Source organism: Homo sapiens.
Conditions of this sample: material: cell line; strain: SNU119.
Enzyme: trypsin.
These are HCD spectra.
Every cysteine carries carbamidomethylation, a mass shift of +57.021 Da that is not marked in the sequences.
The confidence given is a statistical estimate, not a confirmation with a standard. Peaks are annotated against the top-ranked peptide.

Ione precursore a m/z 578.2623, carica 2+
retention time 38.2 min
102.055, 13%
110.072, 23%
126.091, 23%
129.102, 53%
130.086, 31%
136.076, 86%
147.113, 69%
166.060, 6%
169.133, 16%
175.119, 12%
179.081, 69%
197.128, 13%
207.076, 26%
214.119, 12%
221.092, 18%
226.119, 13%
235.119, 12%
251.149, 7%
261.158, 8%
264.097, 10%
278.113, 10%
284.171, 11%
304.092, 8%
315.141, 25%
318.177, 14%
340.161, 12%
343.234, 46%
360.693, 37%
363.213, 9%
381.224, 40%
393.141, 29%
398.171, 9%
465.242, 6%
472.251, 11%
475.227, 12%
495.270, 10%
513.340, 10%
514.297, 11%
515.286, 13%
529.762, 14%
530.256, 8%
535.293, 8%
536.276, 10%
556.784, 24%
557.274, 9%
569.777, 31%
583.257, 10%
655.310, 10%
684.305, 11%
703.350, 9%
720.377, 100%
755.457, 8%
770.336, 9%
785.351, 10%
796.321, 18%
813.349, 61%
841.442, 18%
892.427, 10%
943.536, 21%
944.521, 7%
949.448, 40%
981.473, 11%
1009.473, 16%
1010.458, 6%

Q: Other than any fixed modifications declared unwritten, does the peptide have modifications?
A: Yes, it bears carbamylation on the N-terminus.

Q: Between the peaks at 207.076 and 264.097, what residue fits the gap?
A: Peak-to-peak difference 57.021; matches glycine (G), residue mass 57.021.

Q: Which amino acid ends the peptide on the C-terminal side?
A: K = lysine.

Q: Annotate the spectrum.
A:
* 147.11 = y1
* 284.17 = y2
* 381.22 = y3
* 495.27 = y4
* 720.38 = y6
* 360.69 = y6²⁺
* 892.43 = y8
* 949.45 = y9
* 475.23 = y9²⁺
* 207.08 = b1
* 264.10 = b2
* 129.10 = y1-H2O
* 130.09 = y1-NH3
* 363.21 = y3-H2O
* 703.35 = y6-NH3
* 179.08 = a1
* 226.12 = PQ internal
* 235.12 = PH internal
* 340.16 = PQN internal
* 110.07 = H immonium
* 136.08 = Y immonium

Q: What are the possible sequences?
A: (+43.01)-YGGDPQNPHK (99%)

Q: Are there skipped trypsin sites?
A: No missed sites.